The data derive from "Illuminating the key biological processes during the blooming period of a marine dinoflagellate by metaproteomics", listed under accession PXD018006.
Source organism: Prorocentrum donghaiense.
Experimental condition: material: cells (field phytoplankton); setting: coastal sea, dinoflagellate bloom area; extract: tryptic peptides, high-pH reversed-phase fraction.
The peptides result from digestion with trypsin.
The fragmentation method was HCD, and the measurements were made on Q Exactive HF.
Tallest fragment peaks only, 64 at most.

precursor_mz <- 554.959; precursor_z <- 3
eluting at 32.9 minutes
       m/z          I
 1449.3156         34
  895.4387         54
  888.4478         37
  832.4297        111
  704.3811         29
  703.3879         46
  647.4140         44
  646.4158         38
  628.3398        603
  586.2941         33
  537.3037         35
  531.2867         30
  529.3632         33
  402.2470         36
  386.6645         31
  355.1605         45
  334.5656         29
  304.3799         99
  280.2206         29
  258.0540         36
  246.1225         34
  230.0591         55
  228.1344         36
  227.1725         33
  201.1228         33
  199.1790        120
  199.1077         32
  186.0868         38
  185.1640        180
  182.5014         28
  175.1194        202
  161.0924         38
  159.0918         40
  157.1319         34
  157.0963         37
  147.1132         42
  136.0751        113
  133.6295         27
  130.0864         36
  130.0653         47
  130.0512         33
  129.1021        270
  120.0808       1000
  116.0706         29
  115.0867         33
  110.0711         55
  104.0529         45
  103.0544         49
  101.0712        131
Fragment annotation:
175.1194: y1
402.2470: y3
531.2867: y4
628.3398: y5
832.4297: y7
703.3879: b6
888.4478: b8
199.1077: b2-NH3
586.2941: b5-H2O
186.0868: QG internal
201.1228: TV internal
228.1344: VQ internal
355.1605: PEQ internal
101.0712: immonium Q
120.0808: immonium F
159.0918: immonium W
Call: KSWTTVQGFPEQVR
ID confidence: confident, 99%
Modified residues: none; Monoisotopic mass: 1661.8526 Da; Explained intensity: 57%; Cleavages seen: 7 of 13; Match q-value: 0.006; Neutral mass: 1661.855 Da